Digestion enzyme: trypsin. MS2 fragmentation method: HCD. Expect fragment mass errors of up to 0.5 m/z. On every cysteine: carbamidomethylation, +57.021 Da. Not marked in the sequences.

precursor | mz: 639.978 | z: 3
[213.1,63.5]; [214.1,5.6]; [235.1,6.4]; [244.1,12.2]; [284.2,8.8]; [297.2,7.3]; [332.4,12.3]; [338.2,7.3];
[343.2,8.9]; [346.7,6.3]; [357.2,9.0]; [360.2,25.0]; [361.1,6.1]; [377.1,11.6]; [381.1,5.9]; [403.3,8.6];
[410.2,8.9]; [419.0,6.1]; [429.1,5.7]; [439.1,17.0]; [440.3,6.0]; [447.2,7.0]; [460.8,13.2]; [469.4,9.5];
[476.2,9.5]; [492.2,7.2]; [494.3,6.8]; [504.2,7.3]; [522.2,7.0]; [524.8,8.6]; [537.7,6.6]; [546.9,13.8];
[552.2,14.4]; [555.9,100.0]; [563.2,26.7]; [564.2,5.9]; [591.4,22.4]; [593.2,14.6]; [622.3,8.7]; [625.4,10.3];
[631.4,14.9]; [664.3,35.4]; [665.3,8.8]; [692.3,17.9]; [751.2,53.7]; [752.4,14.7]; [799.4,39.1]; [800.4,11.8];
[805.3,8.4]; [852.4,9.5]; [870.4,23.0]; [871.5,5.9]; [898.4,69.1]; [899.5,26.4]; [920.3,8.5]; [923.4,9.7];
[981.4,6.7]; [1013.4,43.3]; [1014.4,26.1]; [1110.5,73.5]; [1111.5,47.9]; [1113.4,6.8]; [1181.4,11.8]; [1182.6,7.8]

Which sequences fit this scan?
TPDAHAVIDQACSLTYR [firm, 99%]

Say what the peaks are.
338.2,y2
439.1,y3
552.2,y4
799.4,y6
870.4,y7
1113.4,y9
522.2,b5
593.2,b6
297.2,b6++
692.3,b7
346.7,b7++
805.3,b8
403.3,b8++
920.3,b9
460.8,b9++
524.8,b10++
622.3,y5-NH3
981.4,y8-NH3
504.2,b5-H2O
631.4,b12-H2O++
357.2,a4
494.3,a5
664.3,a7
440.3,y3 isotope
800.4,y6 isotope
871.5,y7 isotope

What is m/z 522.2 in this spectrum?
m/z 522.2, ion b5, the first 5 residues (TPDAH), charge 1+.